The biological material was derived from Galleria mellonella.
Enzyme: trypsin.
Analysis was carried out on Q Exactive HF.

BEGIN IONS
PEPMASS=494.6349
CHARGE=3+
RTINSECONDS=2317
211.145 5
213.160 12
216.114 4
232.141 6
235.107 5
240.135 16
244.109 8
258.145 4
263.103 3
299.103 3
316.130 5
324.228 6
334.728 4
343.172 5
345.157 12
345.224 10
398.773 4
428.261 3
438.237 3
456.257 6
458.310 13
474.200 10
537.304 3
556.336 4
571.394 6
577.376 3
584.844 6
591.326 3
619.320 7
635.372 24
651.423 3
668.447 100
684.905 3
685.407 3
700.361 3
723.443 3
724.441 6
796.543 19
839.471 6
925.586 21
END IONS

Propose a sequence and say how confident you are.
LVTGWEKPIIIGR
Confidence: high
Competing matches: none

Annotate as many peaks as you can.
internal PI 211.145; b2 213.160; internal GW-CO 216.114; y2 232.141; internal EK-H2O 240.135; internal GW 244.109; internal EK 258.145; internal WE 316.130; internal PII 324.228; y6^2 334.728; internal TGW 345.157; y3 345.224; y7^2 398.773; b8^2 456.257; y4 458.310; internal TGWE 474.200; y9^2 556.336; y5 571.394; y10^2 584.844; y11^2 635.372; y6-NH3 651.423; y6 668.447; y12^2 684.905; y12^2 isotope 685.407; y7 796.543; y8 925.586
Likely also present: RGEIYYYVYQK (3+), giving b3 343.172; y3 438.237; y4 537.304; b5 619.320